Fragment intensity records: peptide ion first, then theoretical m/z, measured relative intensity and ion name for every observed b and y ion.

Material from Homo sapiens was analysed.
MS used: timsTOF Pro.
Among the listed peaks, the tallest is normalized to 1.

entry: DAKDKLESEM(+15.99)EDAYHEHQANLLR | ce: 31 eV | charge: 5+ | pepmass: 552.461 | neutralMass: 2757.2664
peak_mz,Height,label
258.169,0.58,y4²⁺
288.203,0.27,y2
401.287,0.17,y3
426.246,0.75,y7²⁺
430.193,0.18,b4
490.767,0.32,y8²⁺
508.748,0.37,b9²⁺
515.330,0.95,y4
558.288,0.19,b5
559.297,0.33,y9²⁺
586.367,1.00,y5
640.828,0.74,y10²⁺
671.372,0.57,b6
676.347,0.81,y11²⁺
714.426,0.56,y6
733.860,0.40,y12²⁺
798.382,0.39,y13²⁺
800.415,0.18,b7
851.485,0.38,y7
889.881,0.68,b15²⁺
980.527,0.36,y8
1016.490,0.78,b9
1086.961,0.38,b18²⁺
1117.586,0.08,y9
END

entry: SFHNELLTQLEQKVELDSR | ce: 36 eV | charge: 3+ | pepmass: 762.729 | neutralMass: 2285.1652
peak_mz,Height,label
262.151,0.79,y2
372.167,0.40,b3
377.178,0.34,y3
423.738,0.58,y7²⁺
471.738,0.19,b8²⁺
486.210,0.36,b4
490.262,0.18,y4
535.767,0.34,b9²⁺
552.288,0.40,y9²⁺
608.830,0.41,y10²⁺
615.252,0.21,b5
619.305,0.43,y5
656.830,0.60,b11²⁺
718.373,0.67,y6
723.383,0.63,y12²⁺
728.336,0.19,b6
779.925,0.50,y13²⁺
834.441,0.29,b14²⁺
836.467,0.51,y14²⁺
841.420,0.28,b7
846.468,0.33,y7
900.989,0.36,y15²⁺
958.010,1.00,y16²⁺
1013.018,0.75,b17²⁺
1070.526,0.23,b9
1103.569,0.10,y9
1312.653,0.20,b11
END

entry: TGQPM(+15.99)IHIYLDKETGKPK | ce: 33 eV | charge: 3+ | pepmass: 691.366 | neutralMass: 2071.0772
peak_mz,Height,label
244.166,0.44,y2
287.135,0.66,b3
372.261,0.42,y3
391.187,0.36,b7²⁺
394.237,0.58,y7²⁺
429.282,0.21,y4
447.729,0.35,b8²⁺
451.751,0.65,y8²⁺
508.293,0.64,y9²⁺
530.330,0.63,y5
531.223,0.08,b5
644.307,0.18,b6
646.366,0.66,y11²⁺
659.372,0.35,y6
707.363,0.36,b12²⁺
714.896,0.38,y12²⁺
771.438,0.58,y13²⁺
771.885,0.54,b13²⁺
781.366,0.26,b7
787.467,0.32,y7
893.482,1.00,y15²⁺
894.450,0.56,b8
902.494,0.08,y8
914.967,0.38,b16²⁺
957.511,0.16,y16²⁺
986.022,0.24,y17²⁺
1015.578,0.08,y9
1178.642,0.37,y10
1291.726,0.29,y11
1428.785,0.10,y12
END

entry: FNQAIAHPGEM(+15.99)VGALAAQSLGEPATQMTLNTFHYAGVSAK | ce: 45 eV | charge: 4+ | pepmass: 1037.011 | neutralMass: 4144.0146
peak_mz,Height,label
305.182,0.51,y3
390.177,0.58,b3
440.227,0.60,b8²⁺
461.214,0.65,b4
461.272,0.53,y5
574.298,0.24,b5
597.799,0.81,y11²⁺
656.311,0.43,b12²⁺
684.822,0.45,b13²⁺
695.372,0.47,y7
720.340,0.56,b14²⁺
776.882,0.35,b15²⁺
782.394,0.65,b7
812.401,0.47,b16²⁺
832.431,0.58,y8
834.414,0.22,y15²⁺
847.920,0.49,b17²⁺
884.938,0.27,y16²⁺
911.949,1.00,b18²⁺
920.457,0.23,y17²⁺
955.465,0.43,b19²⁺
968.983,0.25,y18²⁺
979.500,0.75,y9
1033.504,0.37,y19²⁺
1040.518,0.49,b21²⁺
1062.015,0.98,y20²⁺
1105.039,0.36,b22²⁺
1118.557,0.59,y21²⁺
1153.565,0.10,b23²⁺
1162.073,0.33,y22²⁺
1194.590,0.21,y11
1226.102,0.60,y23²⁺
1261.621,0.61,y24²⁺
1353.681,0.10,y26²⁺
1368.636,0.25,b13
1439.674,0.10,b14
END

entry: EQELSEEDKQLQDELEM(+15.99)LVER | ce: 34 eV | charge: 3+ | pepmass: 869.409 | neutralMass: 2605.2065
peak_mz,Height,label
258.108,0.50,b2
304.162,0.42,y2
387.151,0.39,b3
403.230,0.67,y3
453.242,0.35,y7²⁺
500.235,0.14,b4
516.314,0.60,y4
517.763,0.44,y8²⁺
575.276,0.51,y9²⁺
587.267,0.37,b5
608.770,0.33,b10²⁺
639.306,0.93,y10²⁺
663.349,0.37,y5
665.312,0.24,b11²⁺
695.848,0.36,y11²⁺
716.310,0.06,b6
786.855,0.48,b13²⁺
792.392,0.52,y6
845.352,0.17,b7
851.376,0.41,b14²⁺
881.438,0.22,y14²⁺
905.476,0.32,y7
907.918,0.30,b15²⁺
945.959,0.22,y15²⁺
1010.481,0.22,y16²⁺
1034.519,0.18,y8
1045.957,0.30,b17²⁺
1053.997,1.00,y17²⁺
1088.474,0.19,b9
1102.499,0.26,b18²⁺
1110.539,0.20,y18²⁺
1149.546,0.20,y9
1152.033,0.41,b19²⁺
1175.060,0.30,y19²⁺
1216.555,0.25,b20²⁺
1277.604,0.11,y10
1390.688,0.26,y11
END

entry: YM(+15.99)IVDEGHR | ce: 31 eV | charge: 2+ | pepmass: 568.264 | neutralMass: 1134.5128
peak_mz,Height,label
311.106,0.74,b2
312.178,0.17,y2
369.199,0.04,y3
424.190,0.25,b3
498.242,1.00,y4
613.269,0.54,y5
638.285,0.16,b5
712.337,0.81,y6
825.421,0.99,y7
972.457,0.31,y8
END

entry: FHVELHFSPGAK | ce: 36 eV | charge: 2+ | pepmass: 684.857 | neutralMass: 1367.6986
peak_mz,Height,label
285.135,1.00,b2
372.224,0.59,y4
384.203,0.53,b3
459.256,0.36,y5
513.246,0.27,b4
606.325,0.34,y6
626.330,0.12,b5
743.383,0.38,y7
763.389,0.55,b6
856.468,0.23,y8
910.457,0.12,b7
985.510,0.11,y9
1084.579,0.51,y10
1222.600,0.26,b11
END

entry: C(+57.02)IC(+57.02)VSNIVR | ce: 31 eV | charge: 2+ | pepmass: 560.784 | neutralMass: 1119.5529
peak_mz,Height,label
274.122,0.56,b2
274.187,0.38,y2
434.153,0.69,b3
501.314,0.30,y4
533.221,0.36,b4
588.346,0.65,y5
687.415,1.00,y6
734.296,0.18,b6
847.380,0.59,b7
847.445,0.63,y7
960.530,0.35,y8
END

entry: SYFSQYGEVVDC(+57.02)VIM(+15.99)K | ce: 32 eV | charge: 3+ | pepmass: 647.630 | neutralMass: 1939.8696
peak_mz,Height,label
251.103,0.07,b2
294.148,0.07,y2
398.171,0.34,b3
407.232,0.91,y3
485.203,0.20,b4
490.251,0.27,y8²⁺
506.301,0.52,y4
554.772,0.08,y9²⁺
613.262,0.29,b5
666.331,0.53,y5
776.325,0.06,b6
781.358,0.68,y6
833.346,0.07,b7
880.427,1.00,y7
962.389,0.25,b8
979.495,0.54,y8
1061.457,0.34,b9
1108.538,0.34,y9
1160.526,0.07,b10
1165.559,0.34,y10
END

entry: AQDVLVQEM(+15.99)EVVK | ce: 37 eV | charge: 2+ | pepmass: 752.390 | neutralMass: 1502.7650
peak_mz,Height,label
200.103,0.82,b2
246.181,0.31,y2
315.130,1.00,b3
345.250,0.47,y3
414.198,0.84,b4
474.292,0.24,y4
527.282,0.61,b5
621.328,0.43,y5
626.351,0.51,b6
750.370,0.40,y6
754.409,0.14,b7
878.429,0.60,y7
883.452,0.07,b8
977.497,0.97,y8
1030.487,0.29,b9
1090.581,0.39,y9
1189.650,0.44,y10
1304.677,0.31,y11
END